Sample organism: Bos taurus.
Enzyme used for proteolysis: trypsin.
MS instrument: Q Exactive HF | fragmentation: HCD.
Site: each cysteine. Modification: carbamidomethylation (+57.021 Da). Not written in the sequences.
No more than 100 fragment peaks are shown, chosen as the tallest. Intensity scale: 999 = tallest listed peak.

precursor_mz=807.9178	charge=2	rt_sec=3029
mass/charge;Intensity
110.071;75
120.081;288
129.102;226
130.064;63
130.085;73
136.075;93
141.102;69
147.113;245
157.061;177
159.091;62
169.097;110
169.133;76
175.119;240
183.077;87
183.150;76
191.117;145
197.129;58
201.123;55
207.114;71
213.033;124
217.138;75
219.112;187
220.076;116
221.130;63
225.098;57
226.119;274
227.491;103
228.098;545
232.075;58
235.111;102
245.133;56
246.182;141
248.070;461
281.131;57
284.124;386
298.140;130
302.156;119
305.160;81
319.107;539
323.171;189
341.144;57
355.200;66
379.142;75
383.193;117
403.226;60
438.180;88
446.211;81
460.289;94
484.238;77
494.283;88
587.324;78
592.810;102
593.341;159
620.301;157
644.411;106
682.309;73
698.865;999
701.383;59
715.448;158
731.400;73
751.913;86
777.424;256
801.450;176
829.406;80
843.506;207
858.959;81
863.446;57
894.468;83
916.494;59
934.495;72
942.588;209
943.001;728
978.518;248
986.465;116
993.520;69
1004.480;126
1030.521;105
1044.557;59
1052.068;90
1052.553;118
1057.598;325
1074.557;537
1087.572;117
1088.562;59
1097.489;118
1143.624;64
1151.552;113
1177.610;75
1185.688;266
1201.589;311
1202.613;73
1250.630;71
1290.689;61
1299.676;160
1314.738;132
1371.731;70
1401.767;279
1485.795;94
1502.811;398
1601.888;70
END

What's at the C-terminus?
Lysine [K].

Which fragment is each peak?
imm F	120.081
y1-H2O	129.102
y1-NH3	130.085
y1	147.113
imm W	159.091
a2	191.117
b2	219.112
y2	246.182
internal-PAE	298.140
internal-PPQ	323.171
y10-H2O^2+	592.810
internal-PPQPAE	620.301
y12^2+	698.865
y6	777.424
y9	1074.557
y10	1202.613
y11	1299.676

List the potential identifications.
* FAPPQPAEPWTFVK (confident)

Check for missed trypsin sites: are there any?
None were missed.

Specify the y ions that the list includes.
y1, y2, y6, y9, y10, y11 and y12.